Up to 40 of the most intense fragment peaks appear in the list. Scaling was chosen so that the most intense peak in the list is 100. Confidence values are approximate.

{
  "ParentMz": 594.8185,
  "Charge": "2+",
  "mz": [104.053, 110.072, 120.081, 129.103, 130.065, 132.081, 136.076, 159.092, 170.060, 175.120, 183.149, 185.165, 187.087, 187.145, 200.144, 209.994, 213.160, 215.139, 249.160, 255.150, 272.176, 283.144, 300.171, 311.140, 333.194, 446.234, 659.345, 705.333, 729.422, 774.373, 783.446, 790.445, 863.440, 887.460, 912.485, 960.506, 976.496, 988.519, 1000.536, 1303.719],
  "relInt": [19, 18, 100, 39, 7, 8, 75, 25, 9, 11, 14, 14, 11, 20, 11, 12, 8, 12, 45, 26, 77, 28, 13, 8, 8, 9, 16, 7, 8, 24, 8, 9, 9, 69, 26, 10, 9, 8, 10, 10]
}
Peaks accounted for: 783.446 is y7, 912.485 is y8 +E, 129.103 is y1-H2O, 249.160 is a2, 120.081 is imm F, 136.076 is imm Y
Proposed peptides:
#1 LYEAFLAAYK (prob. 60%)

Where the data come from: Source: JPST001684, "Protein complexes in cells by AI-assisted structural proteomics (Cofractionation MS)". Species of origin: Bacillus subtilis subsp. subtilis str. 168. Sample details: strain: 168. Proteolytic enzyme: trypsin. Measured on Q Exactive.